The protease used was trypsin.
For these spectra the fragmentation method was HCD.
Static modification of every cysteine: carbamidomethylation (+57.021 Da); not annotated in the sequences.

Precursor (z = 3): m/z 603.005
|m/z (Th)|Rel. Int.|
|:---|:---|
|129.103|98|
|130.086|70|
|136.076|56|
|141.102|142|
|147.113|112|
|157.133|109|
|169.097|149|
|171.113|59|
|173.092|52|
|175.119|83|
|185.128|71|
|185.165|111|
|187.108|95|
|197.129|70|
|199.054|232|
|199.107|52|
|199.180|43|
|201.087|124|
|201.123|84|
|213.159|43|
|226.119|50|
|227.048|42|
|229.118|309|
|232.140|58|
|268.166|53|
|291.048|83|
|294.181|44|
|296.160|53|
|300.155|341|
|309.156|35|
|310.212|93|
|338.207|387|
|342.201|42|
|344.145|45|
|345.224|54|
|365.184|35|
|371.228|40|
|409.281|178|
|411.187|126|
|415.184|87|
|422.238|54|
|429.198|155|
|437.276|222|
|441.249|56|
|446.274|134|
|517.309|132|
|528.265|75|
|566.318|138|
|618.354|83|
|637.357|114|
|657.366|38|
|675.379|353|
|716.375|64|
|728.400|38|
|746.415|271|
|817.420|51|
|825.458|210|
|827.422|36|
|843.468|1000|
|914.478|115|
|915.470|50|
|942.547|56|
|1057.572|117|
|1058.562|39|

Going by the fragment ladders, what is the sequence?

The precursor's neutral mass is 1805.993 Da, given m/z 603.005 and charge 3+.

Reading from the C-terminal end, the y series starts at water plus a proton (19.018):
y1 175.119: +156.101 = R
y2 232.140: +57.021 = G
y3 345.224: +113.084 = L/I
y4 446.274: +101.050 = T
y5 517.309: +71.035 = A
y6 618.354: +101.045 = T
y7 675.379: +57.025 = G
y8 746.415: +71.036 = A
y9 843.468: +97.053 = P
y11 1057.572: +214.104 = a mass that would fit D + V
Last y -> MH+ (whole peptide): 749.43 = a gap that this step does not resolve

Take a proton (1.007) as the start and read the b series from the N-terminus:
b? 338.207: +337.200 = a gap that this step does not resolve
b? 437.276: +99.069 = V
b? 566.318: +129.042 = E
b? 637.357: +71.039 = A

Across the two ladders, b 637.357 to the complement of y 1057.572: 113.08 = L/I

So far the sequence reads [337.200 Da]VEAL[214.104 Da]PAGTATLGR, with masses in place of the unread parts. L stands for leucine or isoleucine, which have the same mass.

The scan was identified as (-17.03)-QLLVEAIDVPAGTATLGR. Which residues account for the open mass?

337.200: (-17.03)-QLL, 337.200 by calculation
214.104: DV, 214.095 by calculation
Peptide mass: 1805.989 Da (calculated).

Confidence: 99%
Fragment ions: 175.119 [y1], 232.140 [y2], 345.224 [y3], 446.274 [y4], 517.309 [y5], 618.354 [y6], 675.379 [y7], 746.415 [y8], 843.468 [y9], 422.238 [y9++], 1057.572 [y11], 338.207 [b3], 437.276 [b4], 566.318 [b5], 637.357 [b6], 657.366 [y7-H2O], 728.400 [y8-H2O], 825.458 [y9-H2O], 197.129 [a2], 310.212 [a3], 409.281 [a4], 141.102 [PA-CO internal], 157.133 [AI-CO internal], 169.097 [PA internal], 171.113 [LG internal], 173.092 [TA internal], 185.128 [AI internal], 185.165 [LV-CO internal], 201.087 [EA internal], 201.123 [VE-CO internal], 213.159 [LV internal], 226.119 [PAG internal], 229.118 [VE internal], 268.166 [VPA internal], 300.155 [VEA internal], 342.201 [LVE internal], 429.198 [EAID internal]